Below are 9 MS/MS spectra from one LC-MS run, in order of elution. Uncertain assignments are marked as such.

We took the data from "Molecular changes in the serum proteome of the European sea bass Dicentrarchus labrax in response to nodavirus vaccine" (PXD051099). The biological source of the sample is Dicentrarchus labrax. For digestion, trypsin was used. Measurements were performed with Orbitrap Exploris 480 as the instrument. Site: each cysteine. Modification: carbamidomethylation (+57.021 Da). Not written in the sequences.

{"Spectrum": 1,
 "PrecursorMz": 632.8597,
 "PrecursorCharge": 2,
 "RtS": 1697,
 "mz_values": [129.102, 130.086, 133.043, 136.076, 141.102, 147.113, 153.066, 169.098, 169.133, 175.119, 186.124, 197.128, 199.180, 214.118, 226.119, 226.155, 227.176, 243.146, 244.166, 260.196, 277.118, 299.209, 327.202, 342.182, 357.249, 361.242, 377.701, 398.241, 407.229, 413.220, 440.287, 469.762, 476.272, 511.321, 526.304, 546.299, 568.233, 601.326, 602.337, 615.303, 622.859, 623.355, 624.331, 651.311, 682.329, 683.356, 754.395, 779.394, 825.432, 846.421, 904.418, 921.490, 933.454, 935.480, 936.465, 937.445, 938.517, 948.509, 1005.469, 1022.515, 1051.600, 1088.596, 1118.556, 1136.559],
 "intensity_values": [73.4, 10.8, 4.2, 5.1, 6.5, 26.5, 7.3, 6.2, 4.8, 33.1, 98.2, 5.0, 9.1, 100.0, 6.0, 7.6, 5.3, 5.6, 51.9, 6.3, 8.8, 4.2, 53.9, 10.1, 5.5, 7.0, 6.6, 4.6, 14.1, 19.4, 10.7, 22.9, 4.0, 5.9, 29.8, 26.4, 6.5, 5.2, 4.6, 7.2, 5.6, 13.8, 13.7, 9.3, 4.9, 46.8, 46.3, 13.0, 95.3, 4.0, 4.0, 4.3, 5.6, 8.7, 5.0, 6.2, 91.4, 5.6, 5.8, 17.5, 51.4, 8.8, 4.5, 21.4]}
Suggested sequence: NVIIAAHGNSLR, near certain, 99%
Modified residues: none
Elemental formula: C54H93N19O16
Precursor mass error: +0.1 ppm
Backbone bonds with an ion: 7 of 11
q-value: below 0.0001
Order not shown by the fragments: N1-V2, G8-L11
Annotated peaks:
* 175.12 = y1
* 186.12 = a2
* 199.18 = internal-II-CO
* 214.12 = b2
* 227.18 = internal-II
* 299.21 = a3
* 327.20 = b3
* 342.18 = y6²⁺
* 377.70 = y7²⁺
* 413.22 = y8²⁺
* 440.29 = b4
* 469.76 = y9²⁺
* 511.32 = b5
* 526.30 = y10²⁺
* 546.30 = y5
* 683.36 = y6
* 754.40 = y7
* 825.43 = y8
* 921.49 = y9-NH3
* 938.52 = y9
* 1051.60 = y10

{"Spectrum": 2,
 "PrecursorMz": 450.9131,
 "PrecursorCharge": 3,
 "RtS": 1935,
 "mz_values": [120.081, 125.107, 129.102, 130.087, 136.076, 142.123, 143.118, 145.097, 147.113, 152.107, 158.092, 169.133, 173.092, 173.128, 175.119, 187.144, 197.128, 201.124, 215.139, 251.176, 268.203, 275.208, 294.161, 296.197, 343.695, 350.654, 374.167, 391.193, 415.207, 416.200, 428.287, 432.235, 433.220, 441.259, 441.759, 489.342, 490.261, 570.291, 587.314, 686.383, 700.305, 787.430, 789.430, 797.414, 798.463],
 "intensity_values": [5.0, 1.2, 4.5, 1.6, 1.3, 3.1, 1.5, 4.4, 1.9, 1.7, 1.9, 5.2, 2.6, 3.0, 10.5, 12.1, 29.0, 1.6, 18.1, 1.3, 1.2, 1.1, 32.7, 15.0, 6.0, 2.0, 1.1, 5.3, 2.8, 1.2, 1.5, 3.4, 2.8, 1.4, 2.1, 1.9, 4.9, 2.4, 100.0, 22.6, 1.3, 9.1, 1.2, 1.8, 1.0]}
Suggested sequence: TAAENEFVTLKK, likely, 70%
Annotated peaks:
* 120.08 = F immonium
* 129.10 = y1-H2O
* 130.09 = y1-NH3
* 145.10 = a2
* 147.11 = y1
* 173.09 = b2
* 275.21 = y2
* 489.34 = y4

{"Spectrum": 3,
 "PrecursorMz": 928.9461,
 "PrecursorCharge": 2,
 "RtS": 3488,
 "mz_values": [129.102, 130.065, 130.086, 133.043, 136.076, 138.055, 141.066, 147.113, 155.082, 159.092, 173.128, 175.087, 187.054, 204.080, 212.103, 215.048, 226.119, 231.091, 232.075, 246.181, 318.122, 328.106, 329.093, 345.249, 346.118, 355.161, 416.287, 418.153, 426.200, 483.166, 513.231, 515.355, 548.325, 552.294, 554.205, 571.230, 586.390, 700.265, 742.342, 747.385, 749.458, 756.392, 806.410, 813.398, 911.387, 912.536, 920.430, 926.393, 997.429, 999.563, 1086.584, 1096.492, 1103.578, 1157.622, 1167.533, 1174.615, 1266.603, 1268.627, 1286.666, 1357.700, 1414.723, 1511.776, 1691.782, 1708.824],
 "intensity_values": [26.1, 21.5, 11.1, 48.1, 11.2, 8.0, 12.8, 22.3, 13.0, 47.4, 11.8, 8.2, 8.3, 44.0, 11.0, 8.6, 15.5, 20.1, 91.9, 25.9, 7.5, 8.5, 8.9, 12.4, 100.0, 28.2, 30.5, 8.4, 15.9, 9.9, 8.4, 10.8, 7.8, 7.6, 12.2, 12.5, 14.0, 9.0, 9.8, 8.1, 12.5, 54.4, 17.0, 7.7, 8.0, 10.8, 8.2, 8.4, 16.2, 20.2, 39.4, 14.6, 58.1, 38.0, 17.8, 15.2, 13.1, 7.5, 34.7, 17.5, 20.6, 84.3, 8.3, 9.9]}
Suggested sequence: CANPGAEASSYYAVAVVK, near certain, 99%
Modified residues: only the fixed ones
Elemental formula: C81H125N21O27S
Precursor mass error: +0.1 ppm
Backbone bonds with an ion: 14 of 17
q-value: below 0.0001
Order not shown by the fragments: C1-A2, S9-Y11
Annotated peaks:
* 129.10 = y1-H2O
* 130.09 = y1-NH3
* 133.04 = a1
* 136.08 = Y immonium
* 147.11 = y1
* 155.08 = internal-PG
* 204.08 = a2
* 212.10 = internal-NP
* 226.12 = internal-PGA
* 232.08 = b2
* 246.18 = y2
* 318.12 = a3
* 328.11 = b3-H2O
* 329.09 = b3-NH3
* 345.25 = y3
* 346.12 = b3
* 355.16 = internal-PGAE
* 416.29 = y4
* 426.20 = internal-PGAEA
* 483.17 = b5-NH3
* 513.23 = internal-PGAEAS
* 515.36 = y5
* 554.21 = b6-NH3
* 571.23 = b6
* 586.39 = y6
* 700.27 = b7
* 747.39 = y15-H2O²⁺
* 749.46 = y7
* 756.39 = y15²⁺
* 920.43 = precursor-NH3²⁺
* 1086.58 = y10
* 1157.62 = y11
* 1286.67 = y12
* 1357.70 = y13
* 1414.72 = y14
* 1511.78 = y15

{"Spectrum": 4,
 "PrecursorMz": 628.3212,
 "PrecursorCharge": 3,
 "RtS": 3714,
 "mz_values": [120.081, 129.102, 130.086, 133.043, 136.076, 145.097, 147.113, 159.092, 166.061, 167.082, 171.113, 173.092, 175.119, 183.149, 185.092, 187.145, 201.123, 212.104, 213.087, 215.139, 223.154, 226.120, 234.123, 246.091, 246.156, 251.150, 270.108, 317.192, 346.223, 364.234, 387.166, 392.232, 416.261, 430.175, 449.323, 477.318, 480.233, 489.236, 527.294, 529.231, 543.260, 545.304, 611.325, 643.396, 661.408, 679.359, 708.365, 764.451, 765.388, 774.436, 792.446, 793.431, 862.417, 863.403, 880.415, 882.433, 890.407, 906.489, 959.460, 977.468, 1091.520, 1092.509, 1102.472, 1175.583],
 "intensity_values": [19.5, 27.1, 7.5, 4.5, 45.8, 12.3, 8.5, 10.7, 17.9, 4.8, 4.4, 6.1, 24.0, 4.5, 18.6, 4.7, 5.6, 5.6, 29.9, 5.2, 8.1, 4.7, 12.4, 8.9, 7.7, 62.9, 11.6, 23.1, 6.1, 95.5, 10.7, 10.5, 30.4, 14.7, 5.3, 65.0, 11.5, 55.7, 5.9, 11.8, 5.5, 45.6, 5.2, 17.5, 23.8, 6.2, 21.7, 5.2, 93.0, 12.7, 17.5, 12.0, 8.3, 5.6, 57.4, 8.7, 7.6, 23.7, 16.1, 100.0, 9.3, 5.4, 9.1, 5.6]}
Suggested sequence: IHILPSMNPDGYEVAAR, near certain, 99%
Modified residues: none
Elemental formula: C83H131N23O25S
Precursor mass error: +0.6 ppm
Backbone bonds with an ion: 14 of 16
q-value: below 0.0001
Order not shown by the fragments: I1-H2, P5-S6
Annotated peaks:
* 136.08 = Y immonium
* 167.08 = internal-PS-H2O
* 171.11 = internal-VA
* 175.12 = y1
* 185.09 = internal-PS
* 212.10 = internal-NP
* 213.09 = internal-PD
* 223.15 = a2
* 246.09 = internal-MN
* 246.16 = y2
* 251.15 = b2
* 270.11 = internal-PDG
* 317.19 = y3
* 346.22 = b3-H2O
* 364.23 = b3
* 416.26 = y4
* 430.18 = internal-PSMN
* 449.32 = a4
* 477.32 = b4
* 480.23 = y9-H2O²⁺
* 489.24 = y9²⁺
* 527.29 = y5-H2O
* 545.30 = y5
* 643.40 = b6-H2O
* 661.41 = b6
* 708.37 = y6
* 764.45 = a7
* 765.39 = y7
* 774.44 = b7-H2O
* 792.45 = b7
* 880.42 = y8
* 906.49 = b8
* 959.46 = y9-H2O
* 977.47 = y9
* 1091.52 = y10
* 1175.58 = b11

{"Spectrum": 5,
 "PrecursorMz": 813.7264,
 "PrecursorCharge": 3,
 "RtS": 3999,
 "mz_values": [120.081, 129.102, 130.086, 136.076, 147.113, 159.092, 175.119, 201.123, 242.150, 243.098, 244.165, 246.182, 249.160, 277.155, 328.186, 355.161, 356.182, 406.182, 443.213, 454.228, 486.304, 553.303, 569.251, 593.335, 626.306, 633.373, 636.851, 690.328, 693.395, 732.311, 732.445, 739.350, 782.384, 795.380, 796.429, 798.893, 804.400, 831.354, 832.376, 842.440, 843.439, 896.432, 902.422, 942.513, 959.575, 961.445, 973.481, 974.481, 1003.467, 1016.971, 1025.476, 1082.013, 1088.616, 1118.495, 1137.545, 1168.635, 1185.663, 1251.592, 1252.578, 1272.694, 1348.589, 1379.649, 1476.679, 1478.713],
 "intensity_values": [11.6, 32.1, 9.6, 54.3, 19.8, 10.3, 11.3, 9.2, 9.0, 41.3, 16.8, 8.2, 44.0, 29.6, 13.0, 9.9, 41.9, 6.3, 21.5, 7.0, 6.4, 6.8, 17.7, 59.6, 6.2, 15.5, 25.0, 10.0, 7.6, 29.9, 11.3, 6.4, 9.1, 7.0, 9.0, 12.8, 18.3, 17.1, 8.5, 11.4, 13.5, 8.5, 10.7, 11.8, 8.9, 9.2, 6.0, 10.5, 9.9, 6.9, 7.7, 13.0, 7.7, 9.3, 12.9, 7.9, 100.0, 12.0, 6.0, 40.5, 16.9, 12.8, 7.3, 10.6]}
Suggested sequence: LYLQMNSLKTEDTAVYYCAR, near certain, 99%
Modified residues: only the fixed ones
Elemental formula: C107H167N27O34S2
Precursor mass error: -1.5 ppm
Backbone bonds with an ion: 13 of 19
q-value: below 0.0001
Order not shown by the fragments: L1-Y2, M5-S7, T10-E11, A14-V15, C18-A19
Annotated peaks:
* 136.08 = Y immonium
* 175.12 = y1
* 249.16 = a2
* 277.16 = b2
* 406.18 = y3
* 569.25 = y4
* 732.31 = y5
* 795.38 = y13²⁺
* 902.42 = y7
* 961.45 = y16²⁺
* 1003.47 = y8
* 1025.48 = y17²⁺
* 1082.01 = y18²⁺
* 1118.50 = y9
* 1348.59 = y11
* 1476.68 = y12

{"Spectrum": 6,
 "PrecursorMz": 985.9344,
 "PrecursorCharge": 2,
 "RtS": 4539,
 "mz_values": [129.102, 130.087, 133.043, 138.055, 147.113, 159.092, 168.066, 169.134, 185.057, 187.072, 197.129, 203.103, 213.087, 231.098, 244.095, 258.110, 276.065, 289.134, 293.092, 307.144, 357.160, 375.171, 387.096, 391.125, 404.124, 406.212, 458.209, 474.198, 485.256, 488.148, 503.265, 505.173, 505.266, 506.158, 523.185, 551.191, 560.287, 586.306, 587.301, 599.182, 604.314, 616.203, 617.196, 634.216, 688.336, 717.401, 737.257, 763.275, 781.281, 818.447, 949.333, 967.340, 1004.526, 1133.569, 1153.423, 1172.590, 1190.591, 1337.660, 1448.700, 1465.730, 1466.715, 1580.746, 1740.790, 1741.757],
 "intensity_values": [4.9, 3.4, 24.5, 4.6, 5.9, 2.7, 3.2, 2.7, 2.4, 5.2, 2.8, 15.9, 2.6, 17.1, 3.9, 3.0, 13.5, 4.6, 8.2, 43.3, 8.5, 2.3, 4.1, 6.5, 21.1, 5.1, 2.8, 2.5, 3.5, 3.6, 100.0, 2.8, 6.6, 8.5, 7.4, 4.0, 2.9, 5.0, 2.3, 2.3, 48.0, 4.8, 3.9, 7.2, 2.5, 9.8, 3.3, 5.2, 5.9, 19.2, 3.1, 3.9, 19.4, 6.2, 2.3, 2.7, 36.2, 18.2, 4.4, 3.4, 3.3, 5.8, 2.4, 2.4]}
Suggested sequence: unknown

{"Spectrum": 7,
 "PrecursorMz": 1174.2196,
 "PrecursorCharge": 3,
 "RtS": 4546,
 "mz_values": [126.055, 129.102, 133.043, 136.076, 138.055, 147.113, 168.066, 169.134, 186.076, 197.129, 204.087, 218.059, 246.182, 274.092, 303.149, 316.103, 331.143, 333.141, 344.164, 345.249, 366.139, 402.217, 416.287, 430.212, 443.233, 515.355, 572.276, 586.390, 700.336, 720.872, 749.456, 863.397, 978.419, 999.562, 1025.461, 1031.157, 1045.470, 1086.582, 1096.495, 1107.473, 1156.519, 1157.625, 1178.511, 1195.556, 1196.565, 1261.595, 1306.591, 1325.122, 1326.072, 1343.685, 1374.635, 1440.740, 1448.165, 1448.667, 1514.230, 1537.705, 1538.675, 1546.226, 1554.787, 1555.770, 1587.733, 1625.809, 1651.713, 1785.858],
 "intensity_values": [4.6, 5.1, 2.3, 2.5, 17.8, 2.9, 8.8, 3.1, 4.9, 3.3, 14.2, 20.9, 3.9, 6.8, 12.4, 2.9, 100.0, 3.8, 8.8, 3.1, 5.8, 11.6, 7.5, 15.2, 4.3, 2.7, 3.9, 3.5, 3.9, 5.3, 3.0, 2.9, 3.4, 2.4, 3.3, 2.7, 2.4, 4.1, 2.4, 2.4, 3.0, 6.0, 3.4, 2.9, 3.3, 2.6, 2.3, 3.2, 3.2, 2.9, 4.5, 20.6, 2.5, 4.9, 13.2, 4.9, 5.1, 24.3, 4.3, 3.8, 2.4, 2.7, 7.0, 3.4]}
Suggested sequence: CGLVPVM(+15.99)VEQYDEAKCANPGEASSYYAVAVVK, near certain, 99%
Modified residues: oxidation on M7
Elemental formula: C153H238N38O51S3
Precursor mass error: +0.3 ppm
Backbone bonds with an ion: 22 of 31
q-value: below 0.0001
Order not shown by the fragments: C1-G2, P5-V6, E9-Q10, Y11-K15, G20-E21, S24-Y25
Annotated peaks:
* 129.10 = y1-H2O
* 133.04 = a1
* 136.08 = Y immonium
* 147.11 = y1
* 169.13 = internal-VP-CO
* 197.13 = internal-VP
* 218.06 = b2
* 246.18 = y2
* 303.15 = a3
* 331.14 = b3
* 344.16 = internal-PVM(+15.99)
* 345.25 = y3
* 402.22 = a4
* 416.29 = y4
* 430.21 = b4
* 443.23 = internal-VPVM(+15.99)
* 515.36 = y5
* 572.28 = internal-PVM(+15.99)VE
* 586.39 = y6
* 700.34 = internal-PVM(+15.99)VEQ
* 720.87 = y14²⁺
* 749.46 = y7
* 999.56 = y9
* 1086.58 = y10
* 1157.63 = y11
* 1196.57 = y22²⁺
* 1325.12 = y24²⁺
* 1343.69 = y13
* 1374.64 = y25²⁺
* 1440.74 = y14
* 1448.17 = y26²⁺
* 1448.67 = y26²⁺ isotope
* 1514.23 = y28-CH4SO²⁺
* 1537.71 = y28-NH3²⁺
* 1546.23 = y28²⁺
* 1554.79 = y15
* 1625.81 = y16
* 1785.86 = y17

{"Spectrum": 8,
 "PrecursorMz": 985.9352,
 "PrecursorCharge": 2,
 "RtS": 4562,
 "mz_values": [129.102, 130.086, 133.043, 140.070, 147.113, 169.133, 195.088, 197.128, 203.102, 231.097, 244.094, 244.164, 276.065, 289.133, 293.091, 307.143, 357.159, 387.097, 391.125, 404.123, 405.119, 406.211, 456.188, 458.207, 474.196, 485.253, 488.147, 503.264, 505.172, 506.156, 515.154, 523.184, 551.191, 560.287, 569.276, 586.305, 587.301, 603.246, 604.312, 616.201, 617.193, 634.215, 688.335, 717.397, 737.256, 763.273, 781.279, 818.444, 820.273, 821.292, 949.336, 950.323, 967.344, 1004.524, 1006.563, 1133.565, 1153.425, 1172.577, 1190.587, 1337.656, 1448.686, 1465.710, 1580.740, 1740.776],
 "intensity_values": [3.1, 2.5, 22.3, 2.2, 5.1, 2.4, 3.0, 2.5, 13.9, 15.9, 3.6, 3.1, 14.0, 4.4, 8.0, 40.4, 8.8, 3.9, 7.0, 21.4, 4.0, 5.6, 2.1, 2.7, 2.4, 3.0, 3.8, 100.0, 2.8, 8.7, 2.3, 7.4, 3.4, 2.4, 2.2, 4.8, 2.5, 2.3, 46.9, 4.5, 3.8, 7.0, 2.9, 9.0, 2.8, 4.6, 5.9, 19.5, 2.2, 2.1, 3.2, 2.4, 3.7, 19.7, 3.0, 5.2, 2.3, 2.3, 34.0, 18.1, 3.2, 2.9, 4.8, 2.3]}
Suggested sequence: DQM(+15.99)FVEEEEEEERKK, long shot, 35%
Annotated peaks:
* 129.10 = y1-H2O
* 130.09 = y1-NH3
* 147.11 = y1
* 244.09 = b2
* 391.13 = b3
* 474.20 = b4-CH4SO
* 818.44 = y6
* 1153.43 = b9
* 1580.74 = y12

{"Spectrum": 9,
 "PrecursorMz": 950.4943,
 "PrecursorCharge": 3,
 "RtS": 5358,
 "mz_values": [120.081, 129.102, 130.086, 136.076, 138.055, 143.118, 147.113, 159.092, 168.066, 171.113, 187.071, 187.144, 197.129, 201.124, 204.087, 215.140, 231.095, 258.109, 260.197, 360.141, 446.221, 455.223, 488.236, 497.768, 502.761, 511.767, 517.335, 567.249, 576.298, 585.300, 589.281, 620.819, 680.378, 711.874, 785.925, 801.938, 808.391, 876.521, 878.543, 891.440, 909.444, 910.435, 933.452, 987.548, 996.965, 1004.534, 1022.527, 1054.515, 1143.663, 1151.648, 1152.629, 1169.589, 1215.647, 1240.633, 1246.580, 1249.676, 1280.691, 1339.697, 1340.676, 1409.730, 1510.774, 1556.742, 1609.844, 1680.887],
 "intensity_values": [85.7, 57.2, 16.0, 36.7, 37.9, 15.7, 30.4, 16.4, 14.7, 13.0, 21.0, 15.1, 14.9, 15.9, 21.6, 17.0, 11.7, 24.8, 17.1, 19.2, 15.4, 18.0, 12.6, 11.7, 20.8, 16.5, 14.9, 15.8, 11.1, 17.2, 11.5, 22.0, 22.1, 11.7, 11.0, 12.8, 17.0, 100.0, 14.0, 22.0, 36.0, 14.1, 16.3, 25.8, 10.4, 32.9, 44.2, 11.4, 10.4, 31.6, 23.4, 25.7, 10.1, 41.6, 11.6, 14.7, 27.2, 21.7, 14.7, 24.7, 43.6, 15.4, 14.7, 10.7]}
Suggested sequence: LSDHNIQTIFAVTEEFQPVYKELK, near certain, 99%
Modified residues: none
Elemental formula: C131H201N31O40
Precursor mass error: -1.3 ppm
Backbone bonds with an ion: 15 of 23
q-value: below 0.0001
Order not shown by the fragments: L1-S2, D3-N5, I6-Q7, F16-Q17, P18-Y20, K21-E22
Annotated peaks:
* 120.08 = F immonium
* 129.10 = y1-H2O
* 130.09 = y1-NH3
* 136.08 = Y immonium
* 143.12 = internal-AV-CO
* 147.11 = y1
* 171.11 = internal-AV
* 187.14 = internal-TI-CO
* 197.13 = internal-PV
* 201.12 = b2
* 215.14 = internal-TI
* 260.20 = y2
* 360.14 = internal-TEE
* 446.22 = b8-H2O²⁺
* 455.22 = b8²⁺
* 502.76 = b9-H2O²⁺
* 511.77 = b9²⁺
* 517.34 = y4
* 567.25 = b5
* 576.30 = b10-H2O²⁺
* 585.30 = b10²⁺
* 620.82 = b11²⁺
* 711.87 = b13-H2O²⁺
* 808.39 = b7
* 876.52 = y7
* 891.44 = b8-H2O
* 909.44 = b8
* 987.55 = y8-NH3
* 1022.53 = b9
* 1151.65 = y9
* 1169.59 = b10
* 1240.63 = b11
* 1280.69 = y10
* 1339.70 = b12
* 1409.73 = y11
* 1510.77 = y12
* 1609.84 = y13
* 1680.89 = y14